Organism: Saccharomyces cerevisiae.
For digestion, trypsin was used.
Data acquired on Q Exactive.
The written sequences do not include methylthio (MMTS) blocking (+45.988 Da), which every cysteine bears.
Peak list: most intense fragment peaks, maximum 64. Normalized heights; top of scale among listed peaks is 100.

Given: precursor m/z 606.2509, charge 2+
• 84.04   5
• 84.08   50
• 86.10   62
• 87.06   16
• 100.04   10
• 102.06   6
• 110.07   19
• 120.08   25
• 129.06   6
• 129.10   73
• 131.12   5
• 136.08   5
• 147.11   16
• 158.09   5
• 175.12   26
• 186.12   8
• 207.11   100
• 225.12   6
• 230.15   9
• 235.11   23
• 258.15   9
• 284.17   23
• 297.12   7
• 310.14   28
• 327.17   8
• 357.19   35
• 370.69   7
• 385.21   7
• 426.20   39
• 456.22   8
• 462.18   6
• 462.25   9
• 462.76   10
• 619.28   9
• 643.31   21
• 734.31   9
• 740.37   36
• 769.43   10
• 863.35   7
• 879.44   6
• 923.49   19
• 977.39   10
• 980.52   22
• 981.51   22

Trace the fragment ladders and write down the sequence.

The precursor is at m/z 606.2509, its charge is 2+, and its neutral mass is 1210.487 Da.

y ions read from the C-terminal end; the starting point is water plus a proton (19.018):
y1 147.11: +128.09 = K
y2 284.17: +137.06 = H
y4 456.22: +172.05 = a mass that would fit D + G
y5 619.28: +163.06 = Y
y6 734.31: +115.03 = D
y7 863.35: +129.04 = E
y8 977.39: +114.04 = N
From the final y ion to the whole peptide (MH+): 234.10 = a mass that would fit A + Y, or F + S, or H + P

These steps get as far as {234.10}NEDY{172.05}HK, leaving the gaps open.

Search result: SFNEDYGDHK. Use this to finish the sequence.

SF weighs 234.100, for the gap of 234.10.
GD weighs 172.048, for the gap of 172.05.
The whole peptide comes to 1210.489 Da, against 1210.487 measured.

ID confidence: high
Fragment matches: immonium E-H2O = 84.04, immonium K-NH3 = 84.08, immonium N = 87.06, immonium E = 102.06, immonium H = 110.07, immonium F = 120.08, y1-H2O = 129.10, immonium Y = 136.08, y1 = 147.11, a2 = 207.11, b2 = 235.11, y2 = 284.17, y5^2+ = 310.14, y4 = 456.22, y5 = 619.28, y6 = 734.31, y7 = 863.35, y8 = 977.39